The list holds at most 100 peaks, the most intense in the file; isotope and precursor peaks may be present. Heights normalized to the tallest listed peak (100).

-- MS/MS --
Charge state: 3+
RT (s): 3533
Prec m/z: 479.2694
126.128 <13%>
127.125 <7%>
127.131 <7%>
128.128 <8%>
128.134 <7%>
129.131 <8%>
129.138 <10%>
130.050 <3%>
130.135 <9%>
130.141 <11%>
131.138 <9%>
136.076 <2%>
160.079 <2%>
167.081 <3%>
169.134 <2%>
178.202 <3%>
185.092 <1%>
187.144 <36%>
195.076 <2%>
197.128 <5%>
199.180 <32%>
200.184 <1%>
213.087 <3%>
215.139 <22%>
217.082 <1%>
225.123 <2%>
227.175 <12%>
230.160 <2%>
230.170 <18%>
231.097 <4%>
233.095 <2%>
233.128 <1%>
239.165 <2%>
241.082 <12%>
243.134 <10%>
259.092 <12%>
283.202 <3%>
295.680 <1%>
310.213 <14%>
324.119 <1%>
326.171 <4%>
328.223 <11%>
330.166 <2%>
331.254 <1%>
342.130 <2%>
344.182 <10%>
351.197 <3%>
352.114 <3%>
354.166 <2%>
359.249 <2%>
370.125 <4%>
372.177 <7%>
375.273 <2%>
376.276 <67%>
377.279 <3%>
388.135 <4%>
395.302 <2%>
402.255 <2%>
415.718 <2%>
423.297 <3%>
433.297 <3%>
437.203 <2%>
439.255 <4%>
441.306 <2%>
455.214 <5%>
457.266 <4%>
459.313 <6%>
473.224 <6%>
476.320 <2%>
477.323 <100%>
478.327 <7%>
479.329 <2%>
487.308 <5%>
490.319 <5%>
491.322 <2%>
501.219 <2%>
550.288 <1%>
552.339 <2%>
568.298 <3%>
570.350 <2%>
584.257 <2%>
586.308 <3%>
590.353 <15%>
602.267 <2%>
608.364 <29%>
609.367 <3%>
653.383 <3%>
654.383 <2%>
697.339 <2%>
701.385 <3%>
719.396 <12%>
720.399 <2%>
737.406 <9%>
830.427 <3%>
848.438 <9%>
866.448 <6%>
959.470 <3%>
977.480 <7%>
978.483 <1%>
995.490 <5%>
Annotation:
| m/z | ion |
|---|---|
| 126.128 | reporter |
| 127.125 | reporter |
| 127.131 | reporter |
| 128.128 | reporter |
| 128.134 | reporter |
| 129.131 | reporter |
| 129.138 | reporter |
| 130.135 | reporter |
| 130.141 | reporter |
| 131.138 | reporter |
| 187.144 | int. IT-CO |
| 197.128 | int. IT-H2O |
| 199.180 | a2 |
| 200.184 | a2 isotope |
| 215.139 | int. IT |
| 225.123 | int. LE-H2O |
| 227.175 | b2 |
| 230.160 | y2-H2O 2+ |
| 230.170 | cleaved tag |
| 231.097 | int. EE-CO |
| 233.095 | int. MT |
| 239.165 | y2 2+ |
| 241.082 | int. EE-H2O |
| 243.134 | int. LE |
| 259.092 | int. EE |
| 295.680 | y3-H2O 2+ |
| 310.213 | b3-H2O |
| 326.171 | int. TLE-H2O |
| 328.223 | b3 |
| 344.182 | int. TLE |
| 354.166 | int. LEE-H2O |
| 359.249 | y1-NH3 |
| 370.125 | int. EEE-H2O |
| 372.177 | int. LEE |
| 376.276 | y1 |
| 377.279 | y1 isotope |
| 388.135 | int. EEE |
| 423.297 | b4-H2O |
| 441.306 | b4 |
| 457.266 | int. ITLE |
| 459.313 | y2-H2O |
| 473.224 | int. TLEE |
| 477.323 | y2 |
| 478.327 | y2 isotope |
| 479.329 | y2 2nd isotope |
| 501.219 | int. LEEE |
| 552.339 | b5-H2O |
| 570.350 | b5 |
| 590.353 | y3-H2O |
| 608.364 | y3 |
| 609.367 | y3 isotope |
| 719.396 | y4-H2O |
| 720.399 | y4-H2O isotope |
| 737.406 | y4 |
| 848.438 | y5-H2O |
| 866.448 | y5 |
| 959.470 | b8 |
| 977.480 | y6-H2O |
| 978.483 | y6-H2O isotope |
| 995.490 | y6 |
Sequences that fit:
1. LITLEEEMTK(tmt)	0.99
Calculated mass: 1434.7843 Da; Explained intensity: 86%; Cleavages seen: 8 of 9; Precursor neutral mass: 1434.786 Da; Order taken from the database: none

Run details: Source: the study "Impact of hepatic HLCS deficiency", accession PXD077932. Taxonomy: Mus musculus. Sample details: run type: fraction series; material: liver; genotype: Hlcs floxed; time: 24 h fasted; tmt mix: eGFP-injected control and iCre-injected Hlcs liver knockout; fraction: 18. Digestion: trypsin. Instrument and fragmentation method: Orbitrap Fusion Lumos, HCD.